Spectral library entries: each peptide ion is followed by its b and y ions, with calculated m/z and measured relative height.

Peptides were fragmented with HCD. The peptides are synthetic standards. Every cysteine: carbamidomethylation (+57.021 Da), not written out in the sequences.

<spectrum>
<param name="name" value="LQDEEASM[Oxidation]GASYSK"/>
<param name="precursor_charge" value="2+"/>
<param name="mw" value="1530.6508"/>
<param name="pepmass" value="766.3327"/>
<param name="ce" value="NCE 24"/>
<mass>147.113 234.145 242.150 357.177 397.208 484.240 486.219 555.277 612.299 615.262 645.761 686.299 709.791 759.334 773.331 846.366 917.403 920.367 977.388 1046.446 1048.425 1135.457 1175.489 1290.515 1298.521 1385.553 1418.574</mass>
<I>4.0 17.0 65.0 18.0 11.0 23.0 11.0 4.0 18.0 10.0 2.0 9.0 17.0 12.0 3.0 36.0 34.0 5.0 2.0 25.0 6.0 4.0 18.0 100.0 3.0 2.0 1.0</I>
<ann>"y(1)" "y(2)" "b(2)" "b(3)" "y(3)" "y(4)" "b(4)" "y(5)" "y(6)" "b(5)" "y(12) 2+" "b(6)" "y(13) 2+" "y(7)" "b(7)" "y(8)" "y(9)" "b(8)" "b(9)" "y(10)" "b(10)" "b(11)" "y(11)" "y(12)" "b(12)" "b(13)" "y(13)"</ann>
</spectrum>

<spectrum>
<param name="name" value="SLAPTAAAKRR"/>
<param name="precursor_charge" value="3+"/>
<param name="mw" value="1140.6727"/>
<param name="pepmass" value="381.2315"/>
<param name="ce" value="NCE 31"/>
<mass>175.119 201.123 272.160 336.717 387.241 435.767 459.315 471.286 527.828 530.352 601.389 672.426 773.474</mass>
<I>23.0 27.0 5.0 6.0 18.0 83.0 2.0 100.0 4.0 1.0 2.0 3.0 3.0</I>
<ann>"y(1)" "b(2)" "b(3)" "y(6) 2+" "y(7) 2+" "y(8) 2+" "y(3)" "y(9) 2+" "y(10) 2+" "y(4)" "y(5)" "y(6)" "y(7)"</ann>
</spectrum>

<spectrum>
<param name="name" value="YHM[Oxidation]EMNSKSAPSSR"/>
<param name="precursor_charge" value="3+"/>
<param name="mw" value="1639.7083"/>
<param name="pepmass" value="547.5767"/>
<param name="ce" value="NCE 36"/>
<mass>175.119 223.622 301.130 349.183 366.704 410.220 446.236 448.165 467.241 517.273 532.761 577.208 597.283 604.305 670.800 708.248 732.400 819.432 822.291 909.323 933.475 1064.515</mass>
<I>7.0 7.0 46.0 5.0 3.0 1.0 50.0 5.0 4.0 28.0 6.0 7.0 4.0 100.0 7.0 5.0 10.0 9.0 4.0 3.0 8.0 2.0</I>
<ann>"y(1)" "y(4) 2+" "b(2)" "y(3)" "y(7) 2+" "y(8) 2+" "y(4)" "b(3)" "y(9) 2+" "y(5)" "y(10) 2+" "b(4)" "y(11) 2+" "y(6)" "y(12) 2+" "b(5)" "y(7)" "y(8)" "b(6)" "b(7)" "y(9)" "y(10)"</ann>
</spectrum>

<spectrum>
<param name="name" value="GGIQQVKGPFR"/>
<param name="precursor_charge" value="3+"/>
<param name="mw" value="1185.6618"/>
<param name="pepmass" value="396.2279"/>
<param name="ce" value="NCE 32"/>
<mass>115.050 175.119 210.124 228.134 238.634 302.682 322.187 352.216 356.193 416.245 419.240 476.262 480.275 536.817 565.327 604.357 703.425 831.484 959.542</mass>
<I>9.0 19.1 4.5 5.6 1.1 12.4 3.4 5.6 2.2 3.4 18.0 100.0 13.5 4.5 1.1 48.3 32.6 12.4 1.1</I>
<ann>"b(2)" "y(1)" "y(3) 2+" "b(3)" "y(4) 2+" "y(5) 2+" "y(2)" "y(6) 2+" "b(4)" "y(7) 2+" "y(3)" "y(4)" "y(8) 2+" "y(9) 2+" "y(10) 2+" "y(5)" "y(6)" "y(7)" "y(8)"</ann>
</spectrum>

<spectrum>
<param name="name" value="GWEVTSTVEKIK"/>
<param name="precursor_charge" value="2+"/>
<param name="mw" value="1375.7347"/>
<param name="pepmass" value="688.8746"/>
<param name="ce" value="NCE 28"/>
<mass>147.113 244.108 260.197 373.151 388.292 453.269 472.219 502.803 517.334 567.324 573.267 616.403 660.364 717.451 804.483 905.530 1004.599 1133.641 1230.636</mass>
<I>11.1 94.4 8.3 66.7 8.3 2.8 13.9 8.3 8.3 38.9 8.3 5.6 2.8 11.1 41.7 100.0 52.8 44.4 11.1</I>
<ann>"y(1)" "b(2)" "y(2)" "b(3)" "y(3)" "y(8) 2+" "b(4)" "y(9) 2+" "y(4)" "y(10) 2+" "b(5)" "y(5)" "y(11) 2+" "y(6)" "y(7)" "y(8)" "y(9)" "y(10)" "b(11)"</ann>
</spectrum>

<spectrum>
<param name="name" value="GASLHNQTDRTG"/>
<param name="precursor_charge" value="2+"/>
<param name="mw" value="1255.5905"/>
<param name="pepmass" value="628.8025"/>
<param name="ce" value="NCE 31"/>
<mass>129.066 216.098 333.188 448.215 464.715 466.241 521.257 540.763 549.263 564.773 580.284 591.286 600.292 677.321 708.342 791.364 924.417 928.423</mass>
<I>5.0 24.0 27.0 9.0 100.0 28.0 20.0 17.0 17.0 49.0 10.0 12.0 10.0 21.0 7.0 86.0 9.0 74.0</I>
<ann>"b(2)" "b(3)" "y(3)" "y(4)" "y(8) 2+" "b(5)" "y(9) 2+" "b(10) 2+" "y(5)" "y(10) 2+" "b(6)" "b(11) 2+" "y(11) 2+" "y(6)" "b(7)" "y(7)" "b(9)" "y(8)"</ann>
</spectrum>

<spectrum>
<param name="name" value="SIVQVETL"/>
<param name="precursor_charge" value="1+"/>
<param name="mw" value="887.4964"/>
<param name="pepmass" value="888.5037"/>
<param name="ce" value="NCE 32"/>
<mass>132.102 201.123 233.150 300.192 428.250 527.319 656.361 757.409</mass>
<I>5.0 100.0 26.0 70.0 86.0 33.0 6.0 6.0</I>
<ann>"y(1)" "b(2)" "y(2)" "b(3)" "b(4)" "b(5)" "b(6)" "b(7)"</ann>
</spectrum>

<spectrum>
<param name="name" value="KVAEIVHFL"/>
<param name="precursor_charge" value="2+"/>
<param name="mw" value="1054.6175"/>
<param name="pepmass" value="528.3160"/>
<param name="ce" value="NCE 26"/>
<mass>228.171 279.170 299.208 389.235 416.229 428.250 462.769 515.298 541.334 628.382 640.403 757.424 777.462 828.461 927.530</mass>
<I>17.0 44.0 4.0 80.0 37.0 4.0 70.0 13.0 7.0 10.0 26.0 15.0 58.0 100.0 52.0</I>
<ann>"b(2)" "y(2)" "b(3)" "b(7) 2+" "y(3)" "b(4)" "b(8) 2+" "y(4)" "b(5)" "y(5)" "b(6)" "y(6)" "b(7)" "y(7)" "y(8)"</ann>
</spectrum>

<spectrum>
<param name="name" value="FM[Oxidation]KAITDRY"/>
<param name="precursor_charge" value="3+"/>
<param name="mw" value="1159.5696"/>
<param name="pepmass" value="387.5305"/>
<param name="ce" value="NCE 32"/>
<mass>182.081 247.625 277.632 295.111 338.182 423.206 433.740 453.209 494.243 507.258 554.257 667.341 738.378 866.473</mass>
<I>2.0 1.0 2.0 9.0 27.0 7.0 4.0 31.0 13.0 6.0 100.0 25.0 35.0 3.0</I>
<ann>"y(1)" "b(4) 2+" "y(4) 2+" "b(2)" "y(2)" "b(3)" "y(7) 2+" "y(3)" "b(4)" "y(8) 2+" "y(4)" "y(5)" "y(6)" "y(7)"</ann>
</spectrum>

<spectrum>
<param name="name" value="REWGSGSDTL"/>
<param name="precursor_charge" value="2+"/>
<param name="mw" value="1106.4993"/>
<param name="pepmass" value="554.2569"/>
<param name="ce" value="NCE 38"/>
<mass>132.102 233.150 286.151 472.230 488.710 529.252 616.284 673.305 760.337 875.364 976.412</mass>
<I>23.0 16.0 11.0 7.0 2.0 11.0 13.0 20.0 16.0 100.0 8.0</I>
<ann>"y(1)" "y(2)" "b(2)" "b(3)" "b(9) 2+" "b(4)" "b(5)" "b(6)" "b(7)" "b(8)" "b(9)"</ann>
</spectrum>

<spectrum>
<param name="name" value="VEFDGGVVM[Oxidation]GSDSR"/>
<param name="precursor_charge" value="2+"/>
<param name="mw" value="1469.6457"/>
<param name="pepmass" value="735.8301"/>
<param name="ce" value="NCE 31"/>
<mass>175.119 229.118 262.151 376.187 377.178 384.171 433.705 464.210 490.727 491.214 521.231 548.235 605.257 621.775 668.267 704.325 767.335 866.404 923.425 980.447 1095.474 1242.542 1371.584</mass>
<I>10.0 100.0 51.0 7.0 4.0 6.0 1.0 4.0 3.0 7.0 44.0 3.0 12.0 8.0 51.0 13.0 73.0 16.0 18.0 47.0 37.0 32.0 3.0</I>
<ann>"y(1)" "b(2)" "y(2)" "b(3)" "y(3)" "y(7) 2+" "y(8) 2+" "y(4)" "y(10) 2+" "b(4)" "y(5)" "b(5)" "b(6)" "y(12) 2+" "y(6)" "b(7)" "y(7)" "y(8)" "y(9)" "y(10)" "y(11)" "y(12)" "y(13)"</ann>
</spectrum>

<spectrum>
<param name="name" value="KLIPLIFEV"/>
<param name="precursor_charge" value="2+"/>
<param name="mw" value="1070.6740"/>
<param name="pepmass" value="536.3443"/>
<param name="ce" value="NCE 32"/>
<mass>118.086 242.186 247.129 355.270 394.197 452.323 507.281 565.407 678.491 717.418 825.560 954.602</mass>
<I>33.0 5.0 12.0 61.0 11.0 6.0 2.0 43.0 100.0 19.0 40.0 22.0</I>
<ann>"y(1)" "b(2)" "y(2)" "b(3)" "y(3)" "b(4)" "y(4)" "b(5)" "b(6)" "y(6)" "b(7)" "b(8)"</ann>
</spectrum>